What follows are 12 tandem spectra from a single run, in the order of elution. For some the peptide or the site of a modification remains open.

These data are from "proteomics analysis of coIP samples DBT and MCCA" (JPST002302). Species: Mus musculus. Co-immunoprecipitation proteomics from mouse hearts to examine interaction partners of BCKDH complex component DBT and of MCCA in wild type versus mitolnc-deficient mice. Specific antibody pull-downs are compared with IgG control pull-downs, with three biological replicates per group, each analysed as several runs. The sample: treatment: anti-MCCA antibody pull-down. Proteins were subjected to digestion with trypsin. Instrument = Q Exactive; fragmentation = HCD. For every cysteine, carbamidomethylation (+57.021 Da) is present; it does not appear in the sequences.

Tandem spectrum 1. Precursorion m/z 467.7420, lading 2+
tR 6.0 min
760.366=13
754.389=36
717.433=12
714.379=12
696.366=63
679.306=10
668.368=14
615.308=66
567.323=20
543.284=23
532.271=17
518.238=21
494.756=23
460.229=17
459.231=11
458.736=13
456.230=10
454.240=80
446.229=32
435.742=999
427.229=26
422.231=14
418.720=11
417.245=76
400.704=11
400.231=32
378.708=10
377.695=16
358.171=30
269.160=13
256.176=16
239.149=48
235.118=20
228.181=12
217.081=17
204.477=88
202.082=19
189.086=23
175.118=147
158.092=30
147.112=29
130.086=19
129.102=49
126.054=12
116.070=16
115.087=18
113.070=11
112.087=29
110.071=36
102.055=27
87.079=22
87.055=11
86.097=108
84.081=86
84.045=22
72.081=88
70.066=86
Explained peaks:
175.118,y1
417.245,y3
532.271,y4
679.306,y5
256.176,b2
518.238,b4
760.366,b6
158.092,y1-NH3
615.308,y5-CH4SO
239.149,b2-NH3
454.240,b4-CH4SO
567.323,b5-CH4SO
696.366,b6-CH4SO
228.181,a2
435.742,parent-CH4SO++
458.736,parent-H2O++
459.231,parent-NH3++
72.081,imm(V)
84.045,imm(E-H2O)
86.097,imm(L/I)
102.055,imm(E)
112.087,imm(R-NH3)
Match: VRM(+15.99)DLER, firm, 99%
Mods: oxidation on M3 | Elemental formula: C37H67N13O13S | Calculated mass: 933.4702 Da | Intensity explained: 68% | Measured neutral mass: 933.469 Da

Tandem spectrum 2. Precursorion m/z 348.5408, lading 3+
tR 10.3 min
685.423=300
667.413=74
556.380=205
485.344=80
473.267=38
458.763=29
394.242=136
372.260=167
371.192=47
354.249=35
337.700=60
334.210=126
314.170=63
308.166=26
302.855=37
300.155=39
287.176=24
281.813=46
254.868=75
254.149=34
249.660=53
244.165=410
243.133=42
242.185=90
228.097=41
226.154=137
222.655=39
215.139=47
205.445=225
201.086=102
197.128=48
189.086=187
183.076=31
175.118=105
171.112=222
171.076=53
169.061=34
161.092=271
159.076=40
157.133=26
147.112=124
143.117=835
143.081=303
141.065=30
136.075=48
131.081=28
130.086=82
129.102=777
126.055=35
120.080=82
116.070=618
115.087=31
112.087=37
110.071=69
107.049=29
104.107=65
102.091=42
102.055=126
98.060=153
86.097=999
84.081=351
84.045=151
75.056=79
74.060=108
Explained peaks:
147.112,y1
74.060,y1++
244.165,y2
372.260,y3
485.344,y4
556.380,y5
685.423,y6
189.086,b2
129.102,y1-H2O
130.086,y1-NH3
226.154,y2-H2O
354.249,y3-H2O
667.413,y6-H2O
334.210,y6-H2O++
171.076,b2-H2O
228.097,b3-H2O
161.092,a2
300.155,int(GIE)
314.170,int(IEA)
371.192,int(GIEA)
84.045,imm(E-H2O)
84.081,imm(K-NH3)
86.097,imm(L/I)
102.055,imm(E)
Match: STGIEAIKPK, firm, 99%
Mods: none | Elemental formula: C46H82N12O15 | Calculated mass: 1042.6023 Da | Intensity explained: 55% | Measured neutral mass: 1042.601 Da

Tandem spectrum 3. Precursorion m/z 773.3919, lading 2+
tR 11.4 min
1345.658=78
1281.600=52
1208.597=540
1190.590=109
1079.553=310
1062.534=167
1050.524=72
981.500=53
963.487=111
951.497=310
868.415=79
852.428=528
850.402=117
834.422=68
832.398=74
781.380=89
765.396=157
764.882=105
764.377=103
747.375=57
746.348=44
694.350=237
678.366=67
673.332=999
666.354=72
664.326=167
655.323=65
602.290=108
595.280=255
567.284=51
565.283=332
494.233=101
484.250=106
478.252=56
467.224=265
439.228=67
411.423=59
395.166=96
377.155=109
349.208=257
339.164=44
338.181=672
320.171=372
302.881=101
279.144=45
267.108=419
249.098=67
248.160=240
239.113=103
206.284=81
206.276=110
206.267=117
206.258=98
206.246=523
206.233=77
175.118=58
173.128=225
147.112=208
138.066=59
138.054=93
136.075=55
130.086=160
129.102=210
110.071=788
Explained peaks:
147.112,y1
248.160,y2
349.208,y3
478.252,y4
565.283,y5
678.366,y6
765.396,y7
852.428,y8
951.497,y9
1079.553,y10
1208.597,y11
1345.658,y12
673.332,y12++
338.181,b3
467.224,b4
595.280,b5
694.350,b6
781.380,b7
868.415,b8
981.500,b9
129.102,y1-H2O
130.086,y1-NH3
834.422,y8-H2O
1062.534,y10-NH3
1190.590,y11-H2O
664.326,y12-H2O++
320.171,b3-H2O
850.402,b8-H2O
963.487,b9-H2O
1050.524,b10-H2O
1281.600,b12-NH3
173.128,a2
439.228,a4
567.284,a5
666.354,a6
764.377,parent-H2O++
764.882,parent-NH3++
239.113,int(HE-CO)
249.098,int(HE-H2O)
267.108,int(HE)
377.155,int(HEQ-H2O)
395.166,int(HEQ)
494.233,int(HEQV)
110.071,imm(H)
Match: SIHEQVSSISETTK, firm, 99%
Mods: none | Elemental formula: C64H108N18O26 | Calculated mass: 1544.7682 Da | Intensity explained: 83% | Measured neutral mass: 1544.769 Da

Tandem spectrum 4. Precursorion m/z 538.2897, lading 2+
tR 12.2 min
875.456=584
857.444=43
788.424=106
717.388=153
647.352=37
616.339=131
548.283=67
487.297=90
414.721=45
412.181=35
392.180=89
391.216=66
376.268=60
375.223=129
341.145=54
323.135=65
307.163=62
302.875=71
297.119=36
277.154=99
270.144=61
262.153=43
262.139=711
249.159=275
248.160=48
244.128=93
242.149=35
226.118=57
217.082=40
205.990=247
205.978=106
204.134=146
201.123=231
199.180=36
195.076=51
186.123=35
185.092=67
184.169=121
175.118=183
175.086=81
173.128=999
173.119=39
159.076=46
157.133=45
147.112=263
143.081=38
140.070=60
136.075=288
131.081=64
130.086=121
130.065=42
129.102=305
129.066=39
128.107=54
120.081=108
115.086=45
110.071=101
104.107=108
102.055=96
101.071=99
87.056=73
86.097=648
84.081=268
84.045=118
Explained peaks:
175.118,y1
487.297,y4
616.339,y5
717.388,y6
788.424,y7
875.456,y8
201.123,b2
857.444,y8-H2O
270.144,b3-H2O
173.128,a2
84.045,imm(E-H2O)
86.097,imm(L/I)
101.071,imm(Q)
102.055,imm(E)
Match: SISATEAIQR, firm, 99%
Mods: none | Elemental formula: C44H78N14O17 | Calculated mass: 1074.5669 Da | Intensity explained: 40% | Measured neutral mass: 1074.565 Da

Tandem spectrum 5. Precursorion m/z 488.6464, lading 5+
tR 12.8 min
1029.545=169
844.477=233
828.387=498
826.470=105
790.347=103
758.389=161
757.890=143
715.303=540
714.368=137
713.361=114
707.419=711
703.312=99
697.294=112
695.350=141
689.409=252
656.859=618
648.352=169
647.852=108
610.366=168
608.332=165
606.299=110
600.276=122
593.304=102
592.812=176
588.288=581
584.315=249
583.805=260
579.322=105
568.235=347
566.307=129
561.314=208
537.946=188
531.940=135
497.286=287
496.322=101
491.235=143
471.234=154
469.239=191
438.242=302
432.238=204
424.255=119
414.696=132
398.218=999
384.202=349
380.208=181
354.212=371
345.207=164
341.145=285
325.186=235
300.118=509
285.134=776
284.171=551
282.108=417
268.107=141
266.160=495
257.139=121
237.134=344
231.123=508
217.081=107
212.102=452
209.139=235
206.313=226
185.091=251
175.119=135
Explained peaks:
284.171,y2
496.322,y4
610.366,y5
707.419,y6
354.212,y6++
844.477,y7
608.332,y10++
656.859,y11++
438.242,y11+++
714.368,y12++
757.890,y13++
537.946,y14+++
398.218,b3
497.286,b4
584.315,b5
713.361,b6
828.387,b7
414.696,b7++
266.160,y2-H2O
647.852,y11-H2O++
648.352,y11-NH3++
380.208,b3-H2O
566.307,b5-H2O
695.350,b6-H2O
282.108,int(DPS-H2O)
300.118,int(DPS)
325.186,int(PNL)
341.145,int(PNE)
384.202,int(FHV)
424.255,int(PNLV)
469.239,int(PNEK)
471.234,int(FHVS)
561.314,int(PNLVH)
606.299,int(PNEKH)
758.389,y13++ isotope
Match: LFHVSEDPSDPNEKHPNLVHK, firm, 99%
Mods: none | Elemental formula: C108H163N31O34 | Calculated mass: 2438.1979 Da | Intensity explained: 59% | Measured neutral mass: 2438.196 Da

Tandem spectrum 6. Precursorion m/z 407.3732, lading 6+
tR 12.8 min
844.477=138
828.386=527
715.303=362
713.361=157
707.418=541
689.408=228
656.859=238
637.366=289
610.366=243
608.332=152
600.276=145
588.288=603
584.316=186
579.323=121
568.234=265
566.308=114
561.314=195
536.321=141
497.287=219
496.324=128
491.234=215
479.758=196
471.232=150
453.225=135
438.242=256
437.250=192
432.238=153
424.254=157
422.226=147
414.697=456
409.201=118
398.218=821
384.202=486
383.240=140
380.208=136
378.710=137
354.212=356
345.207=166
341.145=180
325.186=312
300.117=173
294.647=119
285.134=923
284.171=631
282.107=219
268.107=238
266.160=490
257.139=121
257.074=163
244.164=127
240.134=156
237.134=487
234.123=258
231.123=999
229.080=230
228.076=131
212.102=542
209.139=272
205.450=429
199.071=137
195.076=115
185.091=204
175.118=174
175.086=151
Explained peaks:
284.171,y2
383.240,y3
496.324,y4
610.366,y5
707.418,y6
354.212,y6++
844.477,y7
608.332,y10++
656.859,y11++
438.242,y11+++
398.218,b3
497.287,b4
584.316,b5
713.361,b6
828.386,b7
414.697,b7++
266.160,y2-H2O
380.208,b3-H2O
566.308,b5-H2O
282.107,int(DPS-H2O)
300.117,int(DPS)
325.186,int(PNL)
341.145,int(PNE)
384.202,int(FHV)
424.254,int(PNLV)
471.232,int(FHVS)
561.314,int(PNLVH)
Match: LFHVSEDPSDPNEKHPNLVHK, firm, 99%
Mods: none | Elemental formula: C108H163N31O34 | Calculated mass: 2438.1979 Da | Intensity explained: 45% | Measured neutral mass: 2438.196 Da

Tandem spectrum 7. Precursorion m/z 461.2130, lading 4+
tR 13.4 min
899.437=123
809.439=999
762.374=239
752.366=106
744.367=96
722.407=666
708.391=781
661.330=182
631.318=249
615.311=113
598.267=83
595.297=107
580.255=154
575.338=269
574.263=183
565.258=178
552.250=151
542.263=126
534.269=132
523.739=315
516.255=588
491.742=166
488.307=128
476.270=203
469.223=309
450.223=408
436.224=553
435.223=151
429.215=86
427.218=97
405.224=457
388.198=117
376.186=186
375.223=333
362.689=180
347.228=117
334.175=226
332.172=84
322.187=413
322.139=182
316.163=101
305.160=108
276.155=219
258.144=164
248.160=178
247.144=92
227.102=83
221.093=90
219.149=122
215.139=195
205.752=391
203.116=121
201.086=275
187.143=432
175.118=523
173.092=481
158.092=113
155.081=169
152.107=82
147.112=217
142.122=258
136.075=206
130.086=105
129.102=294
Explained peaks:
175.118,y1
322.187,y2
469.223,y3
598.267,y4
661.330,b5
762.374,b6
899.437,b7
450.223,b7++
523.739,b8++
574.263,b9++
158.092,y1-NH3
305.160,y2-NH3
405.224,y3-CH4SO
534.269,y4-CH4SO
580.255,y4-H2O
631.318,y5-CH4SO
744.367,b6-H2O
565.258,b9-H2O++
Match: FDRLETHM(+15.99)TPEM(+15.99)FR, firm, 99%
Mods: oxidation on M8 and oxidation on M12 | Elemental formula: C79H120N22O25S2 | Calculated mass: 1840.8236 Da | Intensity explained: 28% | Measured neutral mass: 1840.823 Da

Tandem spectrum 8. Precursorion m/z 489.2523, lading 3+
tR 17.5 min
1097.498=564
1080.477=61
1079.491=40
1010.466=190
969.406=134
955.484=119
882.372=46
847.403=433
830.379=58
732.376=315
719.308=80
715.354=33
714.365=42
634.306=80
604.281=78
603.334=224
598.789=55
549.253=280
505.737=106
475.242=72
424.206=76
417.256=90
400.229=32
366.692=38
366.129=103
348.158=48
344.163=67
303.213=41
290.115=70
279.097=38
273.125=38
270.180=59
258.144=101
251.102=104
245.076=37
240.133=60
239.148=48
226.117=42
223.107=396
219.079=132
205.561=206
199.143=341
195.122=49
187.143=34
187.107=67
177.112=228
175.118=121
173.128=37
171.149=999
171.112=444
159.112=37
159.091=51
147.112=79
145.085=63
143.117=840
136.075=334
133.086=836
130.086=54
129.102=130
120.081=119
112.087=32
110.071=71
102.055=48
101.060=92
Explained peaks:
147.112,y1
303.213,y2
417.256,y3
603.334,y4
732.376,y5
366.692,y5++
847.403,y6
424.206,y6++
1010.466,y7
505.737,y7++
1097.498,y8
549.253,y8++
598.789,y9++
634.306,y10++
199.143,b2
270.180,b3
129.102,y1-H2O
130.086,y1-NH3
400.229,y3-NH3
714.365,y5-H2O
715.354,y5-NH3
830.379,y6-NH3
1079.491,y8-H2O
1080.477,y8-NH3
171.149,a2
143.117,int(VA-CO)
159.112,int(VS-CO)
171.112,int(VA)
187.107,int(VS)
223.107,int(SY-CO)
240.133,int(AVS-H2O)
245.076,int(DE)
251.102,int(SY)
258.144,int(AVS)
279.097,int(YD)
366.129,int(SYD)
102.055,imm(E)
112.087,imm(R-NH3)
136.075,imm(Y)
159.091,imm(W)
Match: VVAVSYDEWNRK, firm, 99%
Mods: none | Elemental formula: C66H100N18O20 | Calculated mass: 1464.7361 Da | Intensity explained: 72% | Measured neutral mass: 1464.735 Da

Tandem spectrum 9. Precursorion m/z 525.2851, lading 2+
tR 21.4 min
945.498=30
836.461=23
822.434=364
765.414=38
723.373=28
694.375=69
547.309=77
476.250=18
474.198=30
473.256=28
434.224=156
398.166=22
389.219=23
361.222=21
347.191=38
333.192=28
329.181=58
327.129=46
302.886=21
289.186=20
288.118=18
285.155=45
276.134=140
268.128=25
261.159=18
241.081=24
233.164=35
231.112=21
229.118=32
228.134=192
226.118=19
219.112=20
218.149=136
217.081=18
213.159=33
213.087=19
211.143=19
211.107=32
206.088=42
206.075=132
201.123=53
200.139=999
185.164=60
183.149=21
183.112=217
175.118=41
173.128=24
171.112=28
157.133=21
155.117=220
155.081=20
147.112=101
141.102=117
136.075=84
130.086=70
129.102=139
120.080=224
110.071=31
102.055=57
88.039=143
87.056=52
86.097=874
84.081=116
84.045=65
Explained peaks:
147.112,y1
218.149,y2
347.191,y3
434.224,y4
547.309,y5
694.375,y6
765.414,y7
822.434,y8
228.134,b2
285.155,b3
129.102,y1-H2O
130.086,y1-NH3
201.123,y2-NH3
329.181,y3-H2O
211.107,b2-NH3
268.128,b3-NH3
87.056,a1
200.139,a2
171.112,int(IG)
217.081,int(SE)
219.112,int(AF)
233.164,int(FI-CO)
261.159,int(FI)
276.134,int(GAF)
288.118,int(SEA)
389.219,int(IGAF)
84.045,imm(E-H2O)
84.081,imm(K-NH3)
86.097,imm(L/I)
102.055,imm(E)
120.080,imm(F)
Match: NIGAFISEAK, firm, 99%
Mods: none | Elemental formula: C47H76N12O15 | Calculated mass: 1048.5553 Da | Intensity explained: 72% | Measured neutral mass: 1048.556 Da

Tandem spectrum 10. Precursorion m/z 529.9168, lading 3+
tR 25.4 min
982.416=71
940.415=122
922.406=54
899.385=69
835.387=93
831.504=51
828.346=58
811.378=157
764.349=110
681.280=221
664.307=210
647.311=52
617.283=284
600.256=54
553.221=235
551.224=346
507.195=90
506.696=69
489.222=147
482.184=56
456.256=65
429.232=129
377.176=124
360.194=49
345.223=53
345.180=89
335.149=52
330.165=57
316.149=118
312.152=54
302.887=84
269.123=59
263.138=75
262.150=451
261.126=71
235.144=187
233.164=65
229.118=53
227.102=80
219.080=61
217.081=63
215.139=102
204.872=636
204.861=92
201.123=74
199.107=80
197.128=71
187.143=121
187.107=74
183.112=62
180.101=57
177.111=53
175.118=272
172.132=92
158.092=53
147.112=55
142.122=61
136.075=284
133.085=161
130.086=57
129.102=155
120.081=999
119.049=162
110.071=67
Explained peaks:
175.118,y1
335.149,y2
482.184,y3
553.221,y4
681.280,y5
828.346,y6
899.385,y7
215.139,b2
330.165,b3
429.232,b4
158.092,y1-NH3
489.222,y4-CH4SO
617.283,y5-CH4SO
764.349,y6-CH4SO
835.387,y7-CH4SO
982.416,y8-CH4SO
197.128,b2-H2O
312.152,b3-H2O
187.143,a2
316.149,int(TDV)
360.194,int(VIM(+15.99))
120.081,imm(F)
Match: ITDVIM(+15.99)AFQAM(+15.99)CR, firm, 99%
Mods: oxidation on M6 and oxidation on M11 | Elemental formula: C66H110N18O21S3 | Calculated mass: 1586.7255 Da | Intensity explained: 41% | Measured neutral mass: 1586.729 Da

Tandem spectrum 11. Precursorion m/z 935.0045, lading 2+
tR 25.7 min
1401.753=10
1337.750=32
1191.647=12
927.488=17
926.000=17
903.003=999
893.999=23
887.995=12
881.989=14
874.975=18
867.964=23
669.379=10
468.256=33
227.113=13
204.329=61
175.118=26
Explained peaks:
175.118,y1
1401.753,y14
468.256,b4
1191.647,b12
1337.750,y14-CH4SO
903.003,parent-CH4SO++
926.000,parent-H2O++
Match: (-17.03)-QISRPSAAGINLM(+15.99)IGSVR, tentative, 60%; something unlisted, tentative, 40%
Measured neutral mass: 1867.994 Da

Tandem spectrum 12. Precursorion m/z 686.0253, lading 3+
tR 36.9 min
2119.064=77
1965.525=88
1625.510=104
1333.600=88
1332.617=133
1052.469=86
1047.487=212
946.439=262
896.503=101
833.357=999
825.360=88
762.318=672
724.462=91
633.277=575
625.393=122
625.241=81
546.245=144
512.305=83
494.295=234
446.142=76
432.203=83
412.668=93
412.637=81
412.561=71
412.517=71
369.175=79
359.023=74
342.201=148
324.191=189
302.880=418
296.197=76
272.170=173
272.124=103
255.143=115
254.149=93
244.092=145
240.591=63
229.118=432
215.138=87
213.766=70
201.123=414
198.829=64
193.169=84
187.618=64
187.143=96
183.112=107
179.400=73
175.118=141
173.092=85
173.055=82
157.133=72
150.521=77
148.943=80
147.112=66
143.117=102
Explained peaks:
175.118,y1
272.170,y2
432.203,y3
546.245,y4
633.277,y5
762.318,y6
833.357,y7
946.439,y8
1047.487,y9
1332.617,y12
229.118,b2
342.201,b3
512.305,b5
625.393,b6
724.462,b7
896.503,b9
255.143,y2-NH3
324.191,b3-H2O
494.295,b5-H2O
201.123,a2
173.055,int(GD)
187.143,int(LT-CO)
215.138,int(LT)
272.124,int(VGD)
Match: EVLLGIVGDLTIAESNCPR, good, 90%
Mods: only the fixed ones | Elemental formula: C88H150N24O30S | Calculated mass: 2055.0670 Da | Intensity explained: 66% | Measured neutral mass: 2055.054 Da